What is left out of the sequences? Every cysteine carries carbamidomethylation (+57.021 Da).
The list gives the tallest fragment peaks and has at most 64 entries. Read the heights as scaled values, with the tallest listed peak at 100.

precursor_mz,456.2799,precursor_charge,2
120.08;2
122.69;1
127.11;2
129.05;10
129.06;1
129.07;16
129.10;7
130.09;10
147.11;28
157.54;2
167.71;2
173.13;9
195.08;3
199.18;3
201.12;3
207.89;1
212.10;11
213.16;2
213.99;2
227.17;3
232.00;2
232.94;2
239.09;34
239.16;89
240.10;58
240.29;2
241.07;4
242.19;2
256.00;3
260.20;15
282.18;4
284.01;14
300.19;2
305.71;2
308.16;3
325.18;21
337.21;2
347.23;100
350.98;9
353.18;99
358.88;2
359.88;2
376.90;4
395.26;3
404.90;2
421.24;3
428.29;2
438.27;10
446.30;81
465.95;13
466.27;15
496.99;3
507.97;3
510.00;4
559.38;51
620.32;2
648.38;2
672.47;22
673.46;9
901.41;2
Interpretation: (pyro)-QQLLVSLK (secure)
Formula: C42H74N10O12
Monoisotopic mass: 910.5488 Da
Error: -3.9 ppm
Explained intensity: 68%
Protein: Anaphase-promoting complex subunit 2 (ANAPC2, Q9UJX6)
Protein's organism: Homo sapiens
Order not shown by the fragments: Q1-Q2
Annotation: y1-H2O = 129.10, y1-NH3 = 130.09, y1 = 147.11, internal SL-CO = 173.13, internal LL-CO = 199.18, internal SL = 201.12, a2 = 212.10, internal LV = 213.16, internal LL = 227.17, b2 = 240.10, y2-H2O = 242.19, y2 = 260.20, internal LVS-H2O = 282.18, internal LVS = 300.19, a3 = 325.18, y3 = 347.23, b3 = 353.18, y4-H2O = 428.29, a4 = 438.27, y4 = 446.30, b4 = 466.27, y5 = 559.38, y6 = 672.47

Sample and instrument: The sample comes from Homo sapiens. Proteolysis: trypsin. Frag. method: HCD.